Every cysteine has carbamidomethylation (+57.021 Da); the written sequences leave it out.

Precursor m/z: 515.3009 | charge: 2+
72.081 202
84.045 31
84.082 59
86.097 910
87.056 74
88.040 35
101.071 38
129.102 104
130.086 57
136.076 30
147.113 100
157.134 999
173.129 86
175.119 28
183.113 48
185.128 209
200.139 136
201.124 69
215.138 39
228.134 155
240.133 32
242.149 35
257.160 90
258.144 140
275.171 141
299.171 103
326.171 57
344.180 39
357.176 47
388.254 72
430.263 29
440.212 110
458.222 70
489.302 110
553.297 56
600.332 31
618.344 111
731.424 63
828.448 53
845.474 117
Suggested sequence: AINLETIQK (0.99)
Mods: none
Formula: C45H80N12O15
Calculated mass: 1028.5866 Da
Precursor error: +0.6 ppm
Share of listed intensity explained: 85%
Bond coverage: 7 of 8
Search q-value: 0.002
Measured neutral mass: 1028.587 Da
Order taken from the database: A1-I2
Matched peaks:
ion	m/z
imm. E-H2O	84.045
imm. K-NH3	84.082
imm. L/I	86.097
imm. N	87.056
imm. Q	101.071
y1-H2O	129.102
y1-NH3	130.086
y1	147.113
a2	157.134
b2	185.128
internal IN-CO	200.139
internal TI	215.138
internal IN	228.134
internal IQ	242.149
y2-H2O	257.160
y2-NH3	258.144
y2	275.171
b3	299.171
internal LET-H2O	326.171
internal LET	344.180
internal NLE	357.176
y3	388.254
internal NLET	458.222
y4	489.302
y5-H2O	600.332
y5	618.344
y6	731.424
y7-NH3	828.448
y7	845.474

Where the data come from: Sample details: organism: human gut metagenome; material: feces; clinical group: idiopathic REM sleep behaviour disorder. The proteins underwent trypsin digestion. Mass spectrometer: Q Exactive HF.